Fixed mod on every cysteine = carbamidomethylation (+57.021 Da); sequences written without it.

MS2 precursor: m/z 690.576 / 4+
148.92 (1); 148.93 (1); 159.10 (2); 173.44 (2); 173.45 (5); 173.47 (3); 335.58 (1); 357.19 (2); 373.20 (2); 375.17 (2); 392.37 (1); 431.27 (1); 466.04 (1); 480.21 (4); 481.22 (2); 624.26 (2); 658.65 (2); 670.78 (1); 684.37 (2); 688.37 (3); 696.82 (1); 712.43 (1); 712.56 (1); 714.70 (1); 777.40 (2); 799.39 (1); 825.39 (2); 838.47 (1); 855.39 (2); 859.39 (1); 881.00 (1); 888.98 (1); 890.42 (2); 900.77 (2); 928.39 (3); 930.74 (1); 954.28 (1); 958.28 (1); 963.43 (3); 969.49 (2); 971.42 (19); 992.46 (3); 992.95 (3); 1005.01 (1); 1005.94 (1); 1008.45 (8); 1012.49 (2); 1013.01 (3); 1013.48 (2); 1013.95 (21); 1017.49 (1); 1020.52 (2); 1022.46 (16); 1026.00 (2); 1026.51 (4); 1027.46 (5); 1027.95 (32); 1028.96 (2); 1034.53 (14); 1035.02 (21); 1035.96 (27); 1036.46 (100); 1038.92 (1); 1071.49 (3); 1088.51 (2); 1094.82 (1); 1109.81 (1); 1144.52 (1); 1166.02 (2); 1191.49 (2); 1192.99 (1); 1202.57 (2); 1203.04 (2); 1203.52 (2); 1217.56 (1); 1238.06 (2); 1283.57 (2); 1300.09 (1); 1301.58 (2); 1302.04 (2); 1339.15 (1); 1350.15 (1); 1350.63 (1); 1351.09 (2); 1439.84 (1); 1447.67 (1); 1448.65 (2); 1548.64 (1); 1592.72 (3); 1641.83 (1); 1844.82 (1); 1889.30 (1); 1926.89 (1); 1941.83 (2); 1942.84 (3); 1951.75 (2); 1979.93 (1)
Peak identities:
mz,ion
373.20,y3 +EPK
357.19,z3 +EPK
777.40,z7
696.82,z12^2
855.39,z15^2 +SET
431.27,c4
688.37,c6 +QE
992.46,c17^2
1035.96,c18^2 +S
1071.49,c19^2 +A
1202.57,c21^2 +YV
Candidates, best first:
1) GLSRQETFDSETQESRDSAYVEPK, probability 90%
Elemental formula: C115H179N33O46 | Bond coverage: 8 of 23 | Protein match: Voltage-dependent L-type calcium channel subunit beta-2 (Cacnb2, Q8CC27) | Location: 543-566 | Taxon: Mus musculus | Observed mass: 2758.275 Da | Residues the ladder does not order: G1-R4, Q5-E6, T7-D9, S10-T12, Q13-D17, Y20-V21, E22-K24

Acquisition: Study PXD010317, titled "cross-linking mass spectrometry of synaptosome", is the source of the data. Organism of origin: Mus musculus. Sample conditions: run type: fraction series; strain: C57BL/6; material: cerebellum; extract: synaptosome fraction; treatment: DSSO cross-linking; fraction: SCX fraction 18. Digestion enzyme: trypsin. These are ETD spectra acquired on LTQ Orbitrap Elite.